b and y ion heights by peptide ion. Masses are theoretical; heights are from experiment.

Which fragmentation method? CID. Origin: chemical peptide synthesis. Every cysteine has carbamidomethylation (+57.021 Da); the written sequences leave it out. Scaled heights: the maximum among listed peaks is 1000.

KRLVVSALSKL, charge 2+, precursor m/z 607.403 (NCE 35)
260.197(50) = y2
285.203(20) = b2
347.229(80) = y3
359.229(20) = y7^2+
377.750(10) = b7^2+
398.287(40) = b3
408.763(20) = y8^2+
434.292(40) = b8^2+
460.313(30) = y4
477.808(100) = b9^2+
497.356(40) = b4
531.350(20) = y5
541.856(1000) = b10^2+
543.356(90) = y10^2+
596.424(90) = b5
618.382(20) = y6
683.456(40) = b6
717.451(30) = y7
754.493(70) = b7
816.519(20) = y8
867.577(440) = b8
929.603(40) = y9
954.609(260) = b9

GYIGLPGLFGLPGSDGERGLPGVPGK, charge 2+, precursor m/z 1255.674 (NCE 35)
391.198(20) = b4
504.282(20) = b5
554.330(140) = y6
658.356(10) = b7
663.344(10) = y14^2+
667.414(20) = y7
724.435(30) = y8
771.440(50) = b8
870.457(30) = y18^2+
880.536(60) = y9
918.508(80) = b9
926.999(20) = y19^2+
955.510(20) = y20^2+
975.530(90) = b10
979.013(20) = b20^2+
1004.037(580) = y21^2+
1009.579(30) = y10
1056.050(30) = b22^2+
1060.579(110) = y22^2+
1066.600(1000) = y11
1088.614(350) = b11
1105.584(150) = b23^2+
1145.631(90) = y24^2+
1154.110(30) = b24^2+
1181.627(120) = y12
1182.621(70) = b25^2+
1185.667(20) = b12
1227.163(100) = y25^2+
1242.688(10) = b13
1268.659(20) = y13
1325.681(40) = y14
1329.720(30) = b14
1422.734(740) = y15
1444.747(290) = b15
1501.769(10) = b16
1535.818(70) = y16
1592.839(210) = y17
1630.811(10) = b17
1739.907(130) = y18
1786.912(30) = b18
1843.934(10) = b19
1852.992(20) = y19
1910.013(30) = y20
1957.018(250) = b20

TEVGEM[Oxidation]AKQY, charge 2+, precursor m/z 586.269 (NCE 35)
182.081(131) = y1
231.098(541) = b2
310.140(279) = y2
330.166(213) = b3
387.187(49) = b4
421.689(16) = y7^2+
431.702(33) = b8^2+
438.235(197) = y3
471.223(738) = y8^2+
495.732(1000) = b9^2+
509.272(131) = y4
516.230(82) = b5
535.745(33) = y9^2+
656.307(164) = y5
663.265(82) = b6
734.303(213) = b7
785.350(66) = y6
842.371(606) = y7
862.398(869) = b8
941.440(705) = y8
990.456(508) = b9

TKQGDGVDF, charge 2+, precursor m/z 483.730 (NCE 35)
166.086(500) = y1
230.150(452) = b2
281.113(807) = y2
294.143(16) = b6^2+
343.677(48) = b7^2+
358.208(194) = b3
380.182(32) = y3
401.190(661) = b8^2+
415.230(65) = b4
433.206(48) = y8^2+
437.203(145) = y4
530.257(226) = b5
552.230(65) = y5
587.278(48) = b6
609.251(113) = y6
686.347(919) = b7
737.310(1000) = y7
801.374(919) = b8
865.405(32) = y8